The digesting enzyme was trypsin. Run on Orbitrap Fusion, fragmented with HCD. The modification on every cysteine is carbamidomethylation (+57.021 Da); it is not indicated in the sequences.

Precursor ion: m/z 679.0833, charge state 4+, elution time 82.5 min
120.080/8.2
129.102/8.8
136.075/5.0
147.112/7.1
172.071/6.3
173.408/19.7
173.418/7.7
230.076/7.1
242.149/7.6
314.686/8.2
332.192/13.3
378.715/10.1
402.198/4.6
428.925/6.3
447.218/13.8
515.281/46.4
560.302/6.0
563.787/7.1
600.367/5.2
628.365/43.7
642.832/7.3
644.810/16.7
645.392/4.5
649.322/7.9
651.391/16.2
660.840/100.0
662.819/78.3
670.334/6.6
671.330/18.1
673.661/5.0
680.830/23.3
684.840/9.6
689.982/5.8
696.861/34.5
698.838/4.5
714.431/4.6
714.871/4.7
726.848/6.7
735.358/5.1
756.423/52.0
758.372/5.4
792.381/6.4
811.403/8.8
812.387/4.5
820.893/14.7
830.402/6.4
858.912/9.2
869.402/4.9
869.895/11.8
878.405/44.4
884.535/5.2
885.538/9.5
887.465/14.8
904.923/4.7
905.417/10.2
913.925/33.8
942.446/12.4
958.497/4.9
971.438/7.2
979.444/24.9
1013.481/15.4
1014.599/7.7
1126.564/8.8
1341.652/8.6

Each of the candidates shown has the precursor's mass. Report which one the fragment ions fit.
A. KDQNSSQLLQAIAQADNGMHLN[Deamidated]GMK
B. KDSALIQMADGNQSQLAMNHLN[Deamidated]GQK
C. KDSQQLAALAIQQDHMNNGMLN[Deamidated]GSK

Choice B (KDSALIQMADGNQSQLAMNHLN[Deamidated]GQK).

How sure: 0.99
Annotation: 662.82 y12-NH3^2+ | 756.42 b7 | 515.28 b5 | 878.41 y16^2+ | 628.37 b6 | 913.93 y17^2+ | 979.44 y18^2+ | 671.33 y12^2+ | 1013.48 y9 | 887.47 b8 | 820.89 y15^2+ | 447.22 y4 | 332.19 y3 | 942.45 y8 | 869.90 y16-NH3^2+ | 905.42 y17-NH3^2+ | 378.72 b7^2+ | 129.10 y1-H2O | 811.40 y7 | 1126.56 y10 | 1341.65 y12 | 314.69 b6^2+ | 242.15 int(IQ) | 563.79 y10^2+ | 147.11 y1 | 726.85 y13-NH3^2+ | 792.38 y14^2+ | 172.07 int(GN) | 560.30 y5 | 600.37 a6 | 735.36 y13^2+ | 869.40 y16-H2O^2+ | 958.50 b9 | 904.92 y17-H2O^2+ | 402.20 b4